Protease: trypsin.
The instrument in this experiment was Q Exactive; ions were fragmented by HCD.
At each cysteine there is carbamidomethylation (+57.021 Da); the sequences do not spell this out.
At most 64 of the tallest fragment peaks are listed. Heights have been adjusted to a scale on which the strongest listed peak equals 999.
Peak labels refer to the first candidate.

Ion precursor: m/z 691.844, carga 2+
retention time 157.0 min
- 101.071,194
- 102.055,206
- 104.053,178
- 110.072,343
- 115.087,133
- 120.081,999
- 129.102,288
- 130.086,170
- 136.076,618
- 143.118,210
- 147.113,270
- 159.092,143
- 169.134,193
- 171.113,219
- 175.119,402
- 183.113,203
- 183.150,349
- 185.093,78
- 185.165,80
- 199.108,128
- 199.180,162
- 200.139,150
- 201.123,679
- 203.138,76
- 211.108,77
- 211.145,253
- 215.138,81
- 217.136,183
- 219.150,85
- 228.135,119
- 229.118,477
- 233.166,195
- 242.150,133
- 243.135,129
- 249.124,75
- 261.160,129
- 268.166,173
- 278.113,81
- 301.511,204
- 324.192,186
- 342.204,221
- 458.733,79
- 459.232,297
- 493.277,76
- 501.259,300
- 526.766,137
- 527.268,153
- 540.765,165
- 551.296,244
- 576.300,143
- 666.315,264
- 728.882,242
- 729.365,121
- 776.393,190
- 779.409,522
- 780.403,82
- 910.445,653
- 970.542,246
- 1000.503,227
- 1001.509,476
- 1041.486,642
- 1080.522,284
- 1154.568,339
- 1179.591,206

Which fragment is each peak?
175.119 [y1] | 551.296 [y4] | 666.315 [y5] | 779.409 [y6] | 910.445 [y7] | 1041.486 [y8] | 1154.568 [y9] | 229.118 [b2] | 342.204 [b3] | 211.108 [b2-H2O] | 324.192 [b3-H2O] | 102.055 [a1] | 201.123 [a2] | 104.053 [imm(M)] | 136.076 [imm(Y)]

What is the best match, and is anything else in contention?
{"EVLMMLDNYVR": "99%"}

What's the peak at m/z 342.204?
The peak at m/z 342.204 is assigned to b3, which represents the first 3 residues (EVL), charge 1+.

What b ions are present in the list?
b2 and b3.

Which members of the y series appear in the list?
y1, y4, y5, y6, y7, y8 and y9.